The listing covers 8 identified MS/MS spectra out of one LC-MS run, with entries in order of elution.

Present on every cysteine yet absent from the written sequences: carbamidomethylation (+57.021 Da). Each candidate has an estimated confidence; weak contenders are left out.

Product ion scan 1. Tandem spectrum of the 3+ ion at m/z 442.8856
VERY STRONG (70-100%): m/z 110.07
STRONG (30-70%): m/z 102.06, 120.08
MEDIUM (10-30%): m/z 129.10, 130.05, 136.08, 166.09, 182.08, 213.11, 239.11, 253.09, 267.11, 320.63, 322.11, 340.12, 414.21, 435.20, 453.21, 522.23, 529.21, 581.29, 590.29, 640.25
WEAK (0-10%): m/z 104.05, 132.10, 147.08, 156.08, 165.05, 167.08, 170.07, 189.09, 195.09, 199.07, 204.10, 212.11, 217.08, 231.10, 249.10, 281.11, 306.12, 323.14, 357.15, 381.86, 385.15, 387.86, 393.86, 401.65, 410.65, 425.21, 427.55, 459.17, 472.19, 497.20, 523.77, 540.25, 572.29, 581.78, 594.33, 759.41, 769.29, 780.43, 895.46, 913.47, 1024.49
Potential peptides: {"HETEAPRPKDF": "99%"}
Mods: none
Theoretical neutral mass: 1325.6364 Da
Explained intensity: 38%
Protein: NADH dehydrogenase [ubiquinone] 1 alpha subcomplex subunit 6 (NDUFA6, P56556)
Organism: Homo sapiens
Fragment ions:
- imm(E), 102.06
- imm(H), 110.07
- imm(F), 120.08
- y1, 166.09
- a2, 239.11
- b2-H2O, 249.10
- b2, 267.11
- y2, 281.11
- b4, 497.20
- b9(2+), 523.77
- b10-H2O(2+), 572.29
- b10(2+), 581.29
- int PRPKD, 594.33
- y6, 759.41

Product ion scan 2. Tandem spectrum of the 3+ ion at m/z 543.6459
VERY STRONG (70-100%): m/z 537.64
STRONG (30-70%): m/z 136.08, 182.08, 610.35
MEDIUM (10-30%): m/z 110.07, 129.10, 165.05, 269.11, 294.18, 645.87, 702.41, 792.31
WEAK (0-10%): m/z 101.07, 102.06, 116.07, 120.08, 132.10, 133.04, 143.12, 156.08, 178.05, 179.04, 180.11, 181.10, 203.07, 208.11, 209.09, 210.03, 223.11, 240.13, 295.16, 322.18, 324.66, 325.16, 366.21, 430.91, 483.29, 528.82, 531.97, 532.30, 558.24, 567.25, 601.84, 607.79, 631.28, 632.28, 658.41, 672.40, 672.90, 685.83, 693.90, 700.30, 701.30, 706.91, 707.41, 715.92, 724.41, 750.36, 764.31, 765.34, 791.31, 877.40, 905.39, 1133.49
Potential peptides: {"QPLAPRNKTRVVSY": "90%"}
Mods: none
Theoretical neutral mass: 1627.9158 Da
Explained intensity: 53%
Protein: Major vault protein (MVP, Q14764)
Organism: Homo sapiens
Fragment ions:
- a1, 101.07
- imm(Y), 136.08
- y1, 182.08
- b2-H2O, 208.11
- b2-NH3, 209.09
- y2, 269.11
- b3-NH3, 322.18
- y11(3+), 430.91
- precursor-H2O(3+), 537.64
- y10-NH3(2+), 601.84
- y10(2+), 610.35
- y11(2+), 645.87
- b12-NH3(2+), 672.40
- y12(2+), 702.41
- b13-NH3(2+), 715.92

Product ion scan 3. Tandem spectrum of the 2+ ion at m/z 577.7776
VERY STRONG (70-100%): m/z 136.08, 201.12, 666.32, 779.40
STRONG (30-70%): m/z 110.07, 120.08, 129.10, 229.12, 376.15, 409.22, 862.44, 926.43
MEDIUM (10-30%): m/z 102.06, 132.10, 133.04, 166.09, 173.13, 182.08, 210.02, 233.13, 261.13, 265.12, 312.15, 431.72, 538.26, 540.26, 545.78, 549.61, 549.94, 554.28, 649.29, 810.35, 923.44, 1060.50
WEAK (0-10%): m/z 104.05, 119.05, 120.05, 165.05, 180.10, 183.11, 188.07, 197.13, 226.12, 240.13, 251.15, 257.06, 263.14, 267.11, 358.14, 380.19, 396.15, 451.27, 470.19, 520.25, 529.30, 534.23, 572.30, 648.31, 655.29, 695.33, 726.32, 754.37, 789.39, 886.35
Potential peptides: {"DLM(+15.99)IQESRF": "99%"}
Mods: oxidation on M3
Theoretical neutral mass: 1153.5438 Da
Explained intensity: 55%
Protein: Inactive phospholipase C-like protein 1 (PLCL1, Q15111)
Organism: Homo sapiens
Fragment ions:
- imm(E), 102.06
- imm(M), 104.05
- imm(F), 120.08
- y1, 166.09
- a2, 201.12
- b2, 229.12
- int LM(+15.99)-CO, 233.13
- int LM(+15.99), 261.13
- b3-CH4SO, 312.15
- b3-H2O, 358.14
- b3, 376.15
- y3, 409.22
- y4-H2O, 520.25
- y4, 538.26
- precursor-CH4SO(2+), 545.78
- y5-H2O, 648.31
- y5-NH3, 649.29
- y5, 666.32
- y6, 779.40
- y7-CH4SO, 862.44
- y7, 926.43

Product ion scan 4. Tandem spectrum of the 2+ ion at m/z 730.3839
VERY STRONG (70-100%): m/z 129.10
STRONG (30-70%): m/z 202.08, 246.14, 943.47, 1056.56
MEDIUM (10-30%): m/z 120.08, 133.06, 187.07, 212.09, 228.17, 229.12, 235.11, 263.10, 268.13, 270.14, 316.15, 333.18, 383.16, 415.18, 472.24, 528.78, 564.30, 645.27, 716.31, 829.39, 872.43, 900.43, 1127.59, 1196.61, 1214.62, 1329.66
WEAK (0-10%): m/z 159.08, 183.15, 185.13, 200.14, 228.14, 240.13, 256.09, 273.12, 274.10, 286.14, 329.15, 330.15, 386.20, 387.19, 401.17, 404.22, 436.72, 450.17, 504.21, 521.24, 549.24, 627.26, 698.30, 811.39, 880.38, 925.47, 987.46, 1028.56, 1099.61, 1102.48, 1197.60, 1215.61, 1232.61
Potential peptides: {"KVPSTETEALASNL": "90%"}
Mods: none
Theoretical neutral mass: 1458.7566 Da
Explained intensity: 54%
Protein: Rab GDP dissociation inhibitor alpha (GDI1, P31150)
Organism: Homo sapiens
Fragment ions:
- int AS, 159.08
- int AL, 185.13
- int SN, 202.08
- y2-H2O, 228.14
- b2, 228.17
- y2-NH3, 229.12
- y2, 246.14
- int PST-H2O, 268.13
- int ASN, 273.12
- int PST, 286.14
- y3-NH3, 316.15
- y3, 333.18
- y4-H2O, 386.20
- y4-NH3, 387.19
- y4, 404.22
- int PSTE, 415.18
- b8(2+), 436.72
- b9(2+), 472.24
- b10(2+), 528.78
- b11(2+), 564.30
- int PSTETE, 645.27
- b8, 872.43
- b9-H2O, 925.47
- b9, 943.47
- a10, 1028.56
- b10, 1056.56
- b11, 1127.59
- b12-H2O, 1196.61
- b12-NH3, 1197.60
- b12, 1214.62
- y12, 1232.61

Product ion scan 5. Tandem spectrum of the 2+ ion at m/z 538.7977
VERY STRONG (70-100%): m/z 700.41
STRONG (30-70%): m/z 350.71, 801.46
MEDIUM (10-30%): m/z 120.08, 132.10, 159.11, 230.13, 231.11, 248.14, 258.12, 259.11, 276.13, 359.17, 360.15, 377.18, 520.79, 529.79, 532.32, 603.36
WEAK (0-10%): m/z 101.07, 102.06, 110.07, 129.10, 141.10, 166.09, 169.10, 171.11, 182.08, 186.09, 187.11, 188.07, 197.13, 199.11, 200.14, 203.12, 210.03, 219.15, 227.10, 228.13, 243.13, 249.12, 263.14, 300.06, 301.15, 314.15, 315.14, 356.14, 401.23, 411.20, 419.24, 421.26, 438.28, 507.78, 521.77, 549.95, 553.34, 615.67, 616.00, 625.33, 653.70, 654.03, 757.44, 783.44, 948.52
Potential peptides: {"QFTPAIRPF": "99%"}
Mods: none
Theoretical neutral mass: 1075.5815 Da
Explained intensity: 71%
Protein: Hormone-sensitive lipase (LIPE, Q05469)
Organism: Homo sapiens
Fragment ions:
- a1, 101.07
- imm(F), 120.08
- int PA-CO, 141.10
- y1, 166.09
- int PA, 169.10
- int TP-CO, 171.11
- int TP, 199.11
- int FT-H2O, 231.11
- a2, 248.14
- int FT, 249.12
- b2-H2O, 258.12
- b2-NH3, 259.11
- y2, 263.14
- b2, 276.13
- y6(2+), 350.71
- b3-H2O, 359.17
- b3-NH3, 360.15
- b3, 377.18
- y7(2+), 401.23
- y3, 419.24
- int PAIR, 438.28
- precursor-H2O(2+), 529.79
- y4, 532.32
- y5, 603.36
- y6, 700.41
- y7, 801.46
- y8, 948.52

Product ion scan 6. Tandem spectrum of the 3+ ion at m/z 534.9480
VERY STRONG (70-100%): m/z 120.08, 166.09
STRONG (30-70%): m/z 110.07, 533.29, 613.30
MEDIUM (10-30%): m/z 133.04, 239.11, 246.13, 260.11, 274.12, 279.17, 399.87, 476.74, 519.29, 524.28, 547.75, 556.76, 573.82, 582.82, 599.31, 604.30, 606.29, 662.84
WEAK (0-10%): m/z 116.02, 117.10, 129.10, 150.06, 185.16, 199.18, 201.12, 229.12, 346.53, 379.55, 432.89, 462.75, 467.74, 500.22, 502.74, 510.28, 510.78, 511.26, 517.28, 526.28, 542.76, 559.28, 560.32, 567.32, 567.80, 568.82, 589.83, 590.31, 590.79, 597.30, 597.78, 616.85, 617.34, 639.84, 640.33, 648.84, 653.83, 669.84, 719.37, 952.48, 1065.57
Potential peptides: {"HTKDNKDLIVCLF": "99%"}
Mods: only the fixed ones
Theoretical neutral mass: 1601.8236 Da
Explained intensity: 60%
Protein: Unconventional myosin-Id (MYO1D, O94832)
Organism: Homo sapiens
Fragment ions:
- imm(H), 110.07
- imm(F), 120.08
- imm(C(cam)), 133.04
- y1, 166.09
- int DL-CO, 201.12
- int DL, 229.12
- b2, 239.11
- int CL-CO, 246.13
- int VC, 260.11
- int CL, 274.12
- y2, 279.17
- b8-H2O(2+), 467.74
- b8(2+), 476.74
- b9-H2O(2+), 524.28
- b9(2+), 533.29
- b10-H2O(2+), 573.82
- b10(2+), 582.82
- b11-H2O(2+), 653.83
- b11(2+), 662.84
- b12(2+), 719.37
- b8, 952.48
- b9, 1065.57

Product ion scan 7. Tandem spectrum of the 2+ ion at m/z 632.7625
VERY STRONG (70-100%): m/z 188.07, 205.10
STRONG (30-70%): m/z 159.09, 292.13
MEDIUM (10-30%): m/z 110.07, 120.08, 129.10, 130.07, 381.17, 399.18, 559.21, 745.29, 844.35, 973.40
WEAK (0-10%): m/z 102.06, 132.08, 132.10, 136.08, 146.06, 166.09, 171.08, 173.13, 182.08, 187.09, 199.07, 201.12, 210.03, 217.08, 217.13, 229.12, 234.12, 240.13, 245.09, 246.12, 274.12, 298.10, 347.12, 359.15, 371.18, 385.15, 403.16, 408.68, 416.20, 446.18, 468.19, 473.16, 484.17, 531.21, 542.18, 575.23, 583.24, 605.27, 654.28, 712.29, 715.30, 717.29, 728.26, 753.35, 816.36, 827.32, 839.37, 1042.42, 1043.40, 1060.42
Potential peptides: {"NFHCWVESW": "99%"}
Mods: only the fixed ones
Theoretical neutral mass: 1263.5131 Da
Explained intensity: 64%
Protein: Protein-glutamine gamma-glutamyltransferase 2 (TGM2, P21980)
Organism: Homo sapiens
Fragment ions:
- imm(E), 102.06
- imm(H), 110.07
- imm(F), 120.08
- imm(W), 159.09
- y1-H2O, 187.09
- int ES-H2O, 199.07
- int VE-CO, 201.12
- y1, 205.10
- int ES, 217.08
- int VE, 229.12
- a2, 234.12
- b2-NH3, 245.09
- y2-H2O, 274.12
- y2, 292.13
- int HC, 298.10
- int CW, 347.12
- b3-H2O, 381.17
- b3, 399.18
- y3-H2O, 403.16
- int CWV, 446.18
- int HCW, 484.17
- a4, 531.21
- b4-NH3, 542.18
- b4, 559.21
- int CWVE, 575.23
- int HCWV, 583.24
- a5, 717.29
- b5-NH3, 728.26
- b5, 745.29
- a6, 816.36
- b6-NH3, 827.32
- b6, 844.35
- b7, 973.40
- b8-H2O, 1042.42
- b8-NH3, 1043.40
- b8, 1060.42

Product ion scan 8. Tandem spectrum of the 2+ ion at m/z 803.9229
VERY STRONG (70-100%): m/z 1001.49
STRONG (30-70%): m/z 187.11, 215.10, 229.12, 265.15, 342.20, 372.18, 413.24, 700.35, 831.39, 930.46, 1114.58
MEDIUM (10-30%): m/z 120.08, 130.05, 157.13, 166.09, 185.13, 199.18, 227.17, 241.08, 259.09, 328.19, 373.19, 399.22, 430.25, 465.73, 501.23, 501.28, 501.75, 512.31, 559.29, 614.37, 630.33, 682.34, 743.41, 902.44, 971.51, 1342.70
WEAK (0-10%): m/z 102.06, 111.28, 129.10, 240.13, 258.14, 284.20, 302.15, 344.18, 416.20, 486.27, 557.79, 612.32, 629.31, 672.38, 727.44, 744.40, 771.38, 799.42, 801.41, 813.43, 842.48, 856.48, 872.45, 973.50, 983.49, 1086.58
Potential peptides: {"(+42.01)-SELEKAMVALIDVF": "99%"}
Mods: acetylation on the N-terminus
Theoretical neutral mass: 1605.8324 Da
Explained intensity: 77%
Protein: Protein S100-B (S100B, P04271)
Organism: Homo sapiens
Fragment ions:
- a1, 102.06
- imm(F), 120.08
- b1, 130.05
- int AL-CO, 157.13
- y1, 166.09
- int AL, 185.13
- int DV-CO, 187.11
- int LI-CO, 199.18
- int DV, 215.10
- int LI, 227.17
- int ID, 229.12
- int EK-H2O, 240.13
- b2-H2O, 241.08
- int EK, 258.14
- b2, 259.09
- y2, 265.15
- int VAL, 284.20
- int AMV, 302.15
- int IDV, 328.19
- int LID, 342.20
- a3, 344.18
- b3, 372.18
- int AMVA, 373.19
- int ALID, 413.24
- b7(2+), 416.20
- int KAMV, 430.25
- b8(2+), 465.73
- b10(2+), 557.79
- b5, 629.31
- b6-H2O, 682.34
- b6, 700.35
- b7, 831.39
- b8, 930.46
- a9, 973.50
- b9-H2O, 983.49
- b9, 1001.49
- b10, 1114.58
- b12, 1342.70

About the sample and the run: The material is from Homo sapiens. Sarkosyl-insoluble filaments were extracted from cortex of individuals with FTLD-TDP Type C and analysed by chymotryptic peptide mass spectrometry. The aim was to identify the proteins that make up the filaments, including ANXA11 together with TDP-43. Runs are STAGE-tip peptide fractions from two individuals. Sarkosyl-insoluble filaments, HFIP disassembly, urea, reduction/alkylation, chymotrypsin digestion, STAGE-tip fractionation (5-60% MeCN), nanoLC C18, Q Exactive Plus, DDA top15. Recorded for this sample: material: prefrontal cortex, sarkosyl-insoluble filament extract; clinical group: FTLD-TDP type C; extract: sarkosyl-insoluble, chymotrypsin digest; fraction: 1. The protein sample was treated with chymotrypsin for digestion. The mass spectrometer used was Q Exactive Plus, with HCD as the fragmentation method.